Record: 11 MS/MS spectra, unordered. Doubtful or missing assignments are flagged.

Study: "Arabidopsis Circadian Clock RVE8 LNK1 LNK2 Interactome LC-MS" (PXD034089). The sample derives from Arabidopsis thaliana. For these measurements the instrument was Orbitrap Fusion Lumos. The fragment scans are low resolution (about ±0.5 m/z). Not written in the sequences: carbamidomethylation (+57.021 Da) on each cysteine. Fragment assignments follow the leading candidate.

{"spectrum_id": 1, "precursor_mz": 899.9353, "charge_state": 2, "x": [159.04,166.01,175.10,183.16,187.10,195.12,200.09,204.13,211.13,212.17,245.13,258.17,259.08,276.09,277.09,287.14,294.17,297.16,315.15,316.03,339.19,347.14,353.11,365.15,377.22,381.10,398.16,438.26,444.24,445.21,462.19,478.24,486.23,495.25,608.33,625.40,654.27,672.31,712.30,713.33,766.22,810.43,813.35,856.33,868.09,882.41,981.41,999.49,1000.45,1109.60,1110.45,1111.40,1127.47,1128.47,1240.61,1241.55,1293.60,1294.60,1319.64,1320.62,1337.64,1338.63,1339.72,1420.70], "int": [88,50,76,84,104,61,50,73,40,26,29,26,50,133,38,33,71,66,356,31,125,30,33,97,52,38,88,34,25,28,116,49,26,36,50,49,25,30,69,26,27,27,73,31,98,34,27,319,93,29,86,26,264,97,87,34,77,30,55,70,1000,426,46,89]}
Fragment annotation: none made
Likeliest peptide: no peptide assigned
Observed mass: 1797.856 Da

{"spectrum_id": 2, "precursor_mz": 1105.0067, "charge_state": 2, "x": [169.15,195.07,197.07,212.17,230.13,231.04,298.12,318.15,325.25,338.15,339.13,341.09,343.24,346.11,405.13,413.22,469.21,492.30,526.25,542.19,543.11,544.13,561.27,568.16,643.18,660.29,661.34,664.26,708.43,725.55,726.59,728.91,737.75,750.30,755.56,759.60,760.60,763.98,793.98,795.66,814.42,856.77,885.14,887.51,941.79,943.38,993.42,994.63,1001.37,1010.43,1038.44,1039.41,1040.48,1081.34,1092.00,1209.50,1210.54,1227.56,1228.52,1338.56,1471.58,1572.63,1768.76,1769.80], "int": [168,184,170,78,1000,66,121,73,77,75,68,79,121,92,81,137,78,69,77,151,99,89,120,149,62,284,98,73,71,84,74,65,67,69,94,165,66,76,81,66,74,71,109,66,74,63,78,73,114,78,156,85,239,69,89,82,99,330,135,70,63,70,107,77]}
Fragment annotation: 318.15 [y3 +NGK]; 405.13 [y4 +S]; 492.30 [y5 +S]; 230.13 [b2 +TQ]; 343.24 [b3 +I]; 755.56 [b7]; 561.27 [y6-H3PO4]; 660.29 [y7-H3PO4]; 759.60 [y8-H3PO4]; 887.51 [y9-H3PO4]; 1001.37 [y10-H3PO4]; 1081.34 [y10-H2O]; 1210.54 [y11-H2O]; 1227.56 [y12-H3PO4]; 1471.58 [y14-H3PO4]; 1572.63 [y15-H3PO4]; 1768.76 [y17-H3PO4]; 885.14 [y17-H3PO4 2+]; 941.79 [y18-H3PO4 2+]; 212.17 [b2-H2O]; 325.25 [b3-H2O]; 661.34 [y7-H3PO4 isotope]; 760.60 [y8-H3PO4 isotope]
Likeliest peptide: TQIPVTDEPENQVVS[+79.9663]SSNGK, probability 90%; alternatively TQIPVTDEPENQVVSS[+79.9663]SNGK, probability 10%
Same sequence; the site is what is uncertain.
Modifications: phosphorylation on S15; Observed mass: 2207.999 Da; Residues whose order the peaks leave open: T1-Q2, P4-D7, E8-S15, N18-K20

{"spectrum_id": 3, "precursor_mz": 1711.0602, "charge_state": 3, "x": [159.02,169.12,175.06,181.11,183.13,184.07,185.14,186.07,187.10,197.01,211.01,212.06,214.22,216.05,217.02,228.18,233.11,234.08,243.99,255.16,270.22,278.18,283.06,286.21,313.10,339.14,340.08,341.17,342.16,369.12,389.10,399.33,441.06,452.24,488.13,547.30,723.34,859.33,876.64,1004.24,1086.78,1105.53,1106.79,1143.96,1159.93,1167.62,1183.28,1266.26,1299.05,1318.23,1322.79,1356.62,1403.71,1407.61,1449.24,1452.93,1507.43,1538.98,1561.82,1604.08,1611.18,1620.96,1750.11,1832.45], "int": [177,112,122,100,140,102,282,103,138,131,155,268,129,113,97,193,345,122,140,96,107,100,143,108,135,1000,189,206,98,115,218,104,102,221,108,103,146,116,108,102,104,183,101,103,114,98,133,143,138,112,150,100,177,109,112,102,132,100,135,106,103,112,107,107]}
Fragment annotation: none made
Likeliest peptide: no confident match
Observed mass: 5130.159 Da

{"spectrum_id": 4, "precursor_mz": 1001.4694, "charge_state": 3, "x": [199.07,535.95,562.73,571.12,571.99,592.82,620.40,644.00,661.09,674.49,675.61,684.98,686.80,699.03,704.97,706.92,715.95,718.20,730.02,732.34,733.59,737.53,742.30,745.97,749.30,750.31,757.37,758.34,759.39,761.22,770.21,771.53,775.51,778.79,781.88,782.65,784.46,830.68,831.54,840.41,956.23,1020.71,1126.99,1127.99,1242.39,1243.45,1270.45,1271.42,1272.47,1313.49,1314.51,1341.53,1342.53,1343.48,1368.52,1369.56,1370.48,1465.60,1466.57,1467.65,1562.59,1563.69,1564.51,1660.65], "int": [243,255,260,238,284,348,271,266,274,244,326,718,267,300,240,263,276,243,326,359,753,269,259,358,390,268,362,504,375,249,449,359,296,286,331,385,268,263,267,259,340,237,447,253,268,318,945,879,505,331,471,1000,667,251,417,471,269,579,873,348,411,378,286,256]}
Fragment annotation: none made
Likeliest peptide: none found
Observed mass: 3001.386 Da

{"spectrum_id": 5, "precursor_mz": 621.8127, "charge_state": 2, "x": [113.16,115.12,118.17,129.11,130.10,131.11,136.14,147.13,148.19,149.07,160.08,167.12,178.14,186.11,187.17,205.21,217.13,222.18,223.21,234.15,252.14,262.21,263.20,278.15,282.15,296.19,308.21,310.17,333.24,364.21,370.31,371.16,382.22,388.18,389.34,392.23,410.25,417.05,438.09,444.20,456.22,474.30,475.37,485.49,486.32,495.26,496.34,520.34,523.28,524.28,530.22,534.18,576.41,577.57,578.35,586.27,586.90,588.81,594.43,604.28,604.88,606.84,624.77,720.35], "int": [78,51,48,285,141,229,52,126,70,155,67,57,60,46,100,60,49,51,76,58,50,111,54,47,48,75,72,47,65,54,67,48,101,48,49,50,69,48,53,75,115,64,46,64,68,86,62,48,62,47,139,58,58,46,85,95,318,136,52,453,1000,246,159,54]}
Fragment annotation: none made
Likeliest peptide: none found
Observed mass: 1241.611 Da

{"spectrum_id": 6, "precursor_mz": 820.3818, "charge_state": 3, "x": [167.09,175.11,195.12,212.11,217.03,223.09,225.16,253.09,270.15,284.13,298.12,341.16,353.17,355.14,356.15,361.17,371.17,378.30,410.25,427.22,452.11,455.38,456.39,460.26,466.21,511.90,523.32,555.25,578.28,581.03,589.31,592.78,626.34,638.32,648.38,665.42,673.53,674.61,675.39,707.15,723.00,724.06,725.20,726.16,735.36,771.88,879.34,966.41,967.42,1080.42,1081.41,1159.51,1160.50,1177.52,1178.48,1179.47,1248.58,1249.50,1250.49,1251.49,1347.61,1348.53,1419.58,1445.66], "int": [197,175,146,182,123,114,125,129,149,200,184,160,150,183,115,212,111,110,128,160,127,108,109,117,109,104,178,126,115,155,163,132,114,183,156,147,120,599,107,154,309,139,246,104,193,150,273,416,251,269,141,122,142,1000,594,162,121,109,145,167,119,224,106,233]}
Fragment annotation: none made
Likeliest peptide: no confident match
Observed mass: 2458.124 Da

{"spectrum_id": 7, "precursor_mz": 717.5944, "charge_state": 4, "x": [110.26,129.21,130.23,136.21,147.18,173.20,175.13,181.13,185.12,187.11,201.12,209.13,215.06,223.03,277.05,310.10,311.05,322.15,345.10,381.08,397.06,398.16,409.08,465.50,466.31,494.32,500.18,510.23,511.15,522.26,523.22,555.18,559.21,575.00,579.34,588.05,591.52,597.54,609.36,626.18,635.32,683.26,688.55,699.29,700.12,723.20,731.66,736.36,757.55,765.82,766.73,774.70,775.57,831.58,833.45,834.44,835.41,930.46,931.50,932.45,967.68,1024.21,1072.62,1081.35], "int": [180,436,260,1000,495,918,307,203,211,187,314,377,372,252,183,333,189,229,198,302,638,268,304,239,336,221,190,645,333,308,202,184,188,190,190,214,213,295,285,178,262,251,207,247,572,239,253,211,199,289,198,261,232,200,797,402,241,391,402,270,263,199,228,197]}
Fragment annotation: 147.18 [y1 +K]; 310.10 [y2 +Y]; 397.06 [y3 +S]; 510.23 [y4 +L]; 609.36 [y5 +V]; 201.12 [b2 +SI]; 409.08 [b4 +AH]; 522.26 [b5 +L]; 635.32 [b6 +L]; 731.66 [b13 2+]; 831.58 [b15 2+ +SL]; 765.82 [b14-H2O 2+]; 1024.21 [b19-H3PO4 2+]; 173.20 [a2]; 136.21 [immonium Y]
Likeliest peptide: SIAHLLFHRPSDSSLSS[+79.9663]DNNVLSYK, probability 60%; alternatively SIAHLLFHRPSDSSLS[+79.9663]SDNNVLSYK, probability 25%; alternatively SIAHLLFHRPSDSS[+79.9663]LSSDNNVLSYK, probability 10%
Same sequence; the site is what is uncertain.
Observed mass: 2866.348 Da

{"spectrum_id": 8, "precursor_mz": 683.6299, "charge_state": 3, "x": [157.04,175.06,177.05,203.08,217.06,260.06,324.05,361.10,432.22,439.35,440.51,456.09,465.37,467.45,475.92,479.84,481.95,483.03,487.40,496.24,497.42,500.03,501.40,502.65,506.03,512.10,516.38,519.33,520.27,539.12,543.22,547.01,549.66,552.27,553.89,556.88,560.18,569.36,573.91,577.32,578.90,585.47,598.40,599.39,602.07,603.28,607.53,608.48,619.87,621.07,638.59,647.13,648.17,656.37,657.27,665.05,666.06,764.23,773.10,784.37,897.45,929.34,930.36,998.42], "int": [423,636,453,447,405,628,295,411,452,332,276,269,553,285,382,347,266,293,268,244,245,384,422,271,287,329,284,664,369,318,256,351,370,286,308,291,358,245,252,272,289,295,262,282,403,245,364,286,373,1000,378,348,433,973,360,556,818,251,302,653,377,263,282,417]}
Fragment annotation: 432.22 [y4]; 519.33 [y5 +S]; 656.37 [y6 +H]; 784.37 [y7 +Q]; 897.45 [y8 +L]; 998.42 [y9 +T]; 500.03 [y9 2+]; 203.08 [b2 +SD]; 260.06 [b3 +G]; 157.04 [y1-H2O]; 175.06 [y1 or a2]; 929.34 [b17-NH3 2+ or b17-H2O 2+]; 657.27 [y6 isotope]
Likeliest peptide: SDGFSENS[+79.9663]FTLQHSGISR, probability 80%; alternatively SDGFS[+79.9663]ENSFTLQHSGISR, probability 20%
Same sequence; the site is what is uncertain.
Observed mass: 2047.868 Da

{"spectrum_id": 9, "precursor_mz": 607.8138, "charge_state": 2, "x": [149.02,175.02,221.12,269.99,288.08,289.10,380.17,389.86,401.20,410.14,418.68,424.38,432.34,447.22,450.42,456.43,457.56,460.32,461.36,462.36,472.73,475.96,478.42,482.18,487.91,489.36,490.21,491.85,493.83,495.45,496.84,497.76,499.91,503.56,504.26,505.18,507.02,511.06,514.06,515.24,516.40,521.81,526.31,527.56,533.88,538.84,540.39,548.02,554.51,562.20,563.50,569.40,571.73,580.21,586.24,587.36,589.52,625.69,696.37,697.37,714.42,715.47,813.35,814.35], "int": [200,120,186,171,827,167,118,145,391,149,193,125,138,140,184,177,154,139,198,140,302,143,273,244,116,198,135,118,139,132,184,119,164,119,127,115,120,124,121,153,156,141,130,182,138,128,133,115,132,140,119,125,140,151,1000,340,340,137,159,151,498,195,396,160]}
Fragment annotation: 175.02 [y1 +R]; 288.08 [y2 +L]; 401.20 [y3 +I]; 714.42 [y6 +IAE]; 813.35 [y7 +V]; 526.31 [y9 2+ +AS[+79.9663]]; 696.37 [y6-H2O]; 715.47 [y6 isotope]
Likeliest peptide: YAS[+79.9663]VIAEILR, probability 99%
Modifications: phosphorylation on S3; Observed mass: 1213.613 Da; Residues whose order the peaks leave open: A2-S3, I5-E7

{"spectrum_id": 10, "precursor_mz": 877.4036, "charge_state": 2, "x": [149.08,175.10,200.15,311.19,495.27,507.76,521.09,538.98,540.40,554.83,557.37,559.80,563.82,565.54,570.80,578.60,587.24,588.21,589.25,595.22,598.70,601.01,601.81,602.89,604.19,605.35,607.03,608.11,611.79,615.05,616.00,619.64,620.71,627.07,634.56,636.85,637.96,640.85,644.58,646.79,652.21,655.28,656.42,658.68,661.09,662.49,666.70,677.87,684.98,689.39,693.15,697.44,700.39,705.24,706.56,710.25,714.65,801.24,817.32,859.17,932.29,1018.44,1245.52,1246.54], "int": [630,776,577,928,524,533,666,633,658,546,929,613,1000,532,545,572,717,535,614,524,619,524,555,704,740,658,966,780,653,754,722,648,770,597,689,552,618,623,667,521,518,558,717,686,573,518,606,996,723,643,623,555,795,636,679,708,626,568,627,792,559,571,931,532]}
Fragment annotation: none made
Likeliest peptide: no reliable match
Observed mass: 1752.793 Da

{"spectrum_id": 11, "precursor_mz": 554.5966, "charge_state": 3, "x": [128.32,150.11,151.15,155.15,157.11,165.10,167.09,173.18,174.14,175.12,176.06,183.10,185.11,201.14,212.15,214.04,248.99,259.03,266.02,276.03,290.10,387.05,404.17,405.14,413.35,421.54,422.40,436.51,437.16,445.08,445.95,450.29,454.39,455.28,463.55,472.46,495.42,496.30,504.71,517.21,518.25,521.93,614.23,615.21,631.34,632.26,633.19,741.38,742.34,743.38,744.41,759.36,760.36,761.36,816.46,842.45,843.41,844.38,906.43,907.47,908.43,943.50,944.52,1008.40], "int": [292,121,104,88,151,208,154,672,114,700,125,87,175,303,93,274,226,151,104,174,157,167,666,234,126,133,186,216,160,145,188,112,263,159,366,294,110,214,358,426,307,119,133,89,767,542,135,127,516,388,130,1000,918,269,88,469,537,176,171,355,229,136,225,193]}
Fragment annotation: none made
Likeliest peptide: no peptide assigned
Observed mass: 1660.768 Da